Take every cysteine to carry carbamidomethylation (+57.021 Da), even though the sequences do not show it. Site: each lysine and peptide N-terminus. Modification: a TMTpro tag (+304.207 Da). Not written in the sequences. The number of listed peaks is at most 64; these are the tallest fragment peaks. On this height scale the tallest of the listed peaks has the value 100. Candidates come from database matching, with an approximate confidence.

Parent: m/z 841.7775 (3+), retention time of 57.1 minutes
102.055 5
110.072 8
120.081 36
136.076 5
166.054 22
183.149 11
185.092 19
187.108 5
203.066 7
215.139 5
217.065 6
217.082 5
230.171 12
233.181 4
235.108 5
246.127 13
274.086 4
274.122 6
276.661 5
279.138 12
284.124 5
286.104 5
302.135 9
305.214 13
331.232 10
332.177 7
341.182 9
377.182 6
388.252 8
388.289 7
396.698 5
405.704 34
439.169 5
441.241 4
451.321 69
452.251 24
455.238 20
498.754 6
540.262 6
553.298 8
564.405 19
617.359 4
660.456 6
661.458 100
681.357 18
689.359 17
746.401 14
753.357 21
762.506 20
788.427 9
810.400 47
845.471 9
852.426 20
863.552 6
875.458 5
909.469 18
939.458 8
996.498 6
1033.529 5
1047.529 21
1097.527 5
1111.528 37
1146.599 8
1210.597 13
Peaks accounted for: 661.458 -> y3+ | 451.321 -> y1+ | 810.400 -> b4+ | 1111.528 -> b7+ | 120.081 -> Imm-F | 452.251 -> b1+ | 1047.529 -> b7-CH4SO+ | 762.506 -> y4+ | 564.405 -> y2+ | 681.357 -> b3+ | 909.469 -> b5+ | 746.401 -> b4-CH4SO+ | 305.214 -> whole tag | 1210.597 -> b8+ | 331.232 -> y3++ | 845.471 -> b5-CH4SO+ | 302.135 -> int VSD | 553.298 -> b2+ | 1146.599 -> b8-CH4SO+ | 203.066 -> int SD | 863.552 -> y5+ | 996.498 -> b6+ | 235.108 -> int FS | 102.055 -> Imm-E | 284.124 -> int VSD-H2O | 187.108 -> int VS | 217.082 -> int DT | 617.359 -> b3-CH4SO+
Peptide call: M[Oxidation]TQEVSDVFSDTTTPIK (prob. 99%)
Mods: oxidation on M1
Elemental formula: C97[13C]14H181N21[15N]4O38S
Monoisotopic mass: 2522.3071 Da
Precursor mass error: +1.4 ppm
Explained intensity: 61%
Backbone bonds with an ion: 13 of 16
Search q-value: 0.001
Source protein: Vinculin (VCL, P18206)
Protein positions: 591-607
Precursor neutral mass: 2522.311 Da
Termini: one end was not made by the enzyme
Order not shown by the fragments: F9-T12

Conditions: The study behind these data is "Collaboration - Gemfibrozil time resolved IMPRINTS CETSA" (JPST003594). The specimen is from Homo sapiens. Conditions of this sample: strain: PC3; fraction: 7. Digestion was done with trypsin. The mass spectrometer used was Q Exactive, with HCD as the fragmentation method.